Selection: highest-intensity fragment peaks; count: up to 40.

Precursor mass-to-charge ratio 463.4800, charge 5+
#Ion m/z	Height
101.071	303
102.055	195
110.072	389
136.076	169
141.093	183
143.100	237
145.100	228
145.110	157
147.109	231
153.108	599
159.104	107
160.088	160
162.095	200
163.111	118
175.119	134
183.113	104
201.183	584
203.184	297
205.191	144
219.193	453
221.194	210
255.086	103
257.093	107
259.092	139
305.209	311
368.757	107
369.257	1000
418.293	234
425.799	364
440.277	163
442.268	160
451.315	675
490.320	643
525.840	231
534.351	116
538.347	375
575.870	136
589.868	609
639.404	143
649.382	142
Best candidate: (itraq8)-K(itraq8)LEAQVQELQSK(itraq8) [0.99]
Mods: an iTRAQ 8-plex tag on the N-terminus, an iTRAQ 8-plex tag on K1 and an iTRAQ 8-plex tag on K12; Calculated monoisotopic mass: 2312.3832 Da; Precursor mass error: -8.4 ppm; Matched intensity: 46%; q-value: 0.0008; Protein match: Myosin-11 (MYH11, P35749); Residues: 1256-1267; Protein's organism: Homo sapiens
Fragment matches: 369.26 (b1²⁺), 451.32 (y1), 490.32 (b3²⁺), 589.87 (b5²⁺), 538.35 (y2), 425.80 (b2²⁺), 305.21 (whole tag), 101.07 (imm(Q)), 525.84 (b4²⁺), 102.06 (imm(E)), 639.40 (b6²⁺), 649.38 (y3-NH3)

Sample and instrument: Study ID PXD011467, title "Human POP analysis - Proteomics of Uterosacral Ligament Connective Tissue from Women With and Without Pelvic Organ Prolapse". The sample was prepared from Homo sapiens. Tissue ground in liquid nitrogen, extracted in SDS/DTT/Tris buffer at 95 °C with sonication, tryptic digestion, iTRAQ labelling, LC-MS/MS on a Q Exactive. Conditions of this sample: material: uterosacral ligament connective tissue. The sample was digested using trypsin. Spectra from Q Exactive.